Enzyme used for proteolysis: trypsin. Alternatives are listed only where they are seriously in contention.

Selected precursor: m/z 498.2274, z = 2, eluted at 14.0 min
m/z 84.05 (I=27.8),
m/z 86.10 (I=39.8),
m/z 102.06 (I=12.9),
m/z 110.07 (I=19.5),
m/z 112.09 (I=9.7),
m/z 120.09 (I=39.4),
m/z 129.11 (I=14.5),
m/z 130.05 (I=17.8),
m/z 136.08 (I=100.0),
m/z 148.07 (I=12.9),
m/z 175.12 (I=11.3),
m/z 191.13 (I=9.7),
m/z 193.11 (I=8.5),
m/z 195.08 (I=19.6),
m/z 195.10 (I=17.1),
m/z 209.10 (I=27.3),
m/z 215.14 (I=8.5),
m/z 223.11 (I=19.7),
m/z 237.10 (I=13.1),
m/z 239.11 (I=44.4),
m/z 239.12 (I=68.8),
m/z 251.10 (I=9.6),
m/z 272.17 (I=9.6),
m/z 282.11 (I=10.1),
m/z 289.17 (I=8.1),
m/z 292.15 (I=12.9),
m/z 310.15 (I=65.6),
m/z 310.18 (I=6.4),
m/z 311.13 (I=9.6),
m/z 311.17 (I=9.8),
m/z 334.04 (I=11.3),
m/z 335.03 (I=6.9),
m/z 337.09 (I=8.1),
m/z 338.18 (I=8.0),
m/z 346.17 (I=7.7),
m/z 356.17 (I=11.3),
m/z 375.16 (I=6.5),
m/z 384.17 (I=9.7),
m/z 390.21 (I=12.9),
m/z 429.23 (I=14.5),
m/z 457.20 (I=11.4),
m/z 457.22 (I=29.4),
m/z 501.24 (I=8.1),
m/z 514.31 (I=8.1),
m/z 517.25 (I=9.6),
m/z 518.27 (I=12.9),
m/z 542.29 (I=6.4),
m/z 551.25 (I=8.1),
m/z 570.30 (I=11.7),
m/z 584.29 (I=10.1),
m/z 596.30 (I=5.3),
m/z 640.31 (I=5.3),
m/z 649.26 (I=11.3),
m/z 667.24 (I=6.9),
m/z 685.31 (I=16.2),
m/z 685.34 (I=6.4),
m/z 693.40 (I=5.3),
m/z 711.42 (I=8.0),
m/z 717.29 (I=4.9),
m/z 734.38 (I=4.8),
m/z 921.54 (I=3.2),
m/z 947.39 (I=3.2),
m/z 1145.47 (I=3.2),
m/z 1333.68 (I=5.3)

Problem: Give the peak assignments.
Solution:
148.07 → y1 +E
311.13 → y2 +Y
239.11 → b2 +TH
310.15 → b3 +A
457.22 → b4 +F
570.30 → b5 +L
685.34 → b6 +D
130.05 → y1-H2O
292.15 → b3-H2O
429.23 → a4
356.17 → internal HAF
86.10 → imm(L/I)

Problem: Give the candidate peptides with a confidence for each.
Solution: THAFLDYE
Estimated confidence: high

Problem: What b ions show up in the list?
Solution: b2, b3, b4, b5 and b6.

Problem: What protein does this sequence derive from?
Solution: Protein hydE (BIZ48_03040, A0A1Q9J9Z3, Helicobacter pylori), residues 506 to 513 (other genes whose proteins hold it: 28).

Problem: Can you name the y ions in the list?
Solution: y1 and y2.

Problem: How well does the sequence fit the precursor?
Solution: m/z calculated: 498.2271. Resulting error: +0.6 ppm.